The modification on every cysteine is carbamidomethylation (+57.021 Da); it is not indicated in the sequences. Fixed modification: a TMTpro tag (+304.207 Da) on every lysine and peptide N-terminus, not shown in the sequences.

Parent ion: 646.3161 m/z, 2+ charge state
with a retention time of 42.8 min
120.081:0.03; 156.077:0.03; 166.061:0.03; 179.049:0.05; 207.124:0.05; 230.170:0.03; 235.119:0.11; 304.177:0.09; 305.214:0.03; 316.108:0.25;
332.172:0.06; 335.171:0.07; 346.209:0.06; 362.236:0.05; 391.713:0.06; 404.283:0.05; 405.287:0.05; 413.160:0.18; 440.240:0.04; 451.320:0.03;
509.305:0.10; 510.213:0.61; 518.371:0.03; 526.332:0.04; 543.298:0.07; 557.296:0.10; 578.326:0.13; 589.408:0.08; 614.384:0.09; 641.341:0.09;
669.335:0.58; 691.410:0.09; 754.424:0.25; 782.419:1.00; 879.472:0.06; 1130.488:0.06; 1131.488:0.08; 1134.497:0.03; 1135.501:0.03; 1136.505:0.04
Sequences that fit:
- GFCLPPHC | 0.99
Modifications: only the fixed ones; Monoisotopic mass: 1290.6174 Da; Error: +0.2 ppm; Share of listed intensity explained: 73%; Bonds covered: 7 of 7; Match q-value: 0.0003; Species: Mus musculus; Measured neutral mass: 1290.618 Da; Peptide ends: one end was not made by the enzyme
What each peak is: 782.419 b4, 510.213 y4, 669.335 b3, 316.108 y2, 754.424 a4, 413.160 y3, 235.119 PH internal, 557.296 b7²⁺, 509.305 b2, 641.341 a3, 332.172 PPH internal, 879.472 b5, 207.124 PH-CO internal, 179.049 y1, 362.236 b1, 305.214 intact tag, 120.081 immonium F

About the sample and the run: Species sampled: Mus musculus. Sample conditions: extract: streptavidin-enriched biotinylated proteins; fraction: fraction 7. Proteolysis was carried out with trypsin. Tandem mass spectra were obtained by HCD.